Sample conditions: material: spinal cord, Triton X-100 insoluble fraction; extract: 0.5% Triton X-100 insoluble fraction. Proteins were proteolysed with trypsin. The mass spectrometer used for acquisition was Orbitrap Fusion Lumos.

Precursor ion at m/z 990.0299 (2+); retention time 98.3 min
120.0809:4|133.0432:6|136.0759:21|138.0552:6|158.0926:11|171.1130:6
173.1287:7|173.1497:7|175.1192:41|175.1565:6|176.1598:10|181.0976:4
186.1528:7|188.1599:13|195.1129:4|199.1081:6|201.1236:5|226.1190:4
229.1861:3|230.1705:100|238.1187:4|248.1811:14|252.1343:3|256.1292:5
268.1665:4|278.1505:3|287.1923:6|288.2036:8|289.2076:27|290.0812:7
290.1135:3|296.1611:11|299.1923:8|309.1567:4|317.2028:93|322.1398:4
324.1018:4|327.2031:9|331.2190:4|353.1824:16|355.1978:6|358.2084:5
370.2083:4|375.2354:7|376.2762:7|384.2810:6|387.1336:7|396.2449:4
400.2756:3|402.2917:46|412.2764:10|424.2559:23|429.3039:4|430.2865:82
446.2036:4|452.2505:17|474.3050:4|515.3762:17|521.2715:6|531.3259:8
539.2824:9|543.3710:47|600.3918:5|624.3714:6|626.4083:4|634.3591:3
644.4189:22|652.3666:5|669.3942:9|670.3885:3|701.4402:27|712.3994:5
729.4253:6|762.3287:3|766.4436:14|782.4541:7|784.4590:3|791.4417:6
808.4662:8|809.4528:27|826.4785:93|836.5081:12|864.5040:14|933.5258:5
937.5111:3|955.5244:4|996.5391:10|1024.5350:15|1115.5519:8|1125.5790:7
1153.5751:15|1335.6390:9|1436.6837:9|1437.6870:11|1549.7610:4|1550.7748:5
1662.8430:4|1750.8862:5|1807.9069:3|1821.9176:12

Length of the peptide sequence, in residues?
Its length is 16 residues.

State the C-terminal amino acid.
Arginine, i.e. R.

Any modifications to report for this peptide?
Yes. Mods: a TMT 6/10/11-plex tag on the N-terminus and carbamidomethylation on C7.

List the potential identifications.
[TMT6plex]-SLLTGYC[Carbamidomethyl]EPPTGVSLR
Assignment confidence: 0.99
Close rivals: -

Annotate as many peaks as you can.
133.04: Imm-C(cam), 136.08: Imm-Y, 158.09: y1-NH3, 171.11: internal-PT-CO, 173.13: internal-SL-CO, 175.12: y1, 181.10: internal-PT-H2O, 195.11: internal-PP, 199.11: internal-PT, 201.12: internal-SL, 230.17: intact tag, 238.12: internal-PTG-H2O, 256.13: internal-PTG, 278.15: internal-PPT-H2O, 288.20: y2, 289.21: a1, 290.08: internal-C[Carbamidomethyl]E, 296.16: internal-PPT, 317.20: b1, 322.14: internal-TGY, 324.10: internal-YC[Carbamidomethyl], 353.18: internal-PPTG, 355.20: internal-PTGV, 358.21: y3-NH3, 375.24: y3, 387.13: internal-C[Carbamidomethyl]EP, 402.29: a2, 412.28: b2-H2O, 430.29: b2, 452.25: internal-PPTGV, 474.31: y4, 515.38: a3, 531.33: y5, 539.28: internal-PPTGVS, 543.37: b3, 626.41: b4-H2O, 644.42: b4, 701.44: b5, 712.40: y7-NH3, 729.43: y7, 808.47: y8-H2O, 809.45: y8-NH3, 826.48: y8, 836.51: a6, 864.50: b6, 937.51: y9-H2O, 955.52: y9, 996.54: a7, 1024.54: b7, 1115.55: y10, 1125.58: a8, 1153.58: b8, 1335.64: y12, 1436.68: y13, 1437.69: y13 13C, 1549.76: y14, 1550.77: y14 13C, 1662.84: y15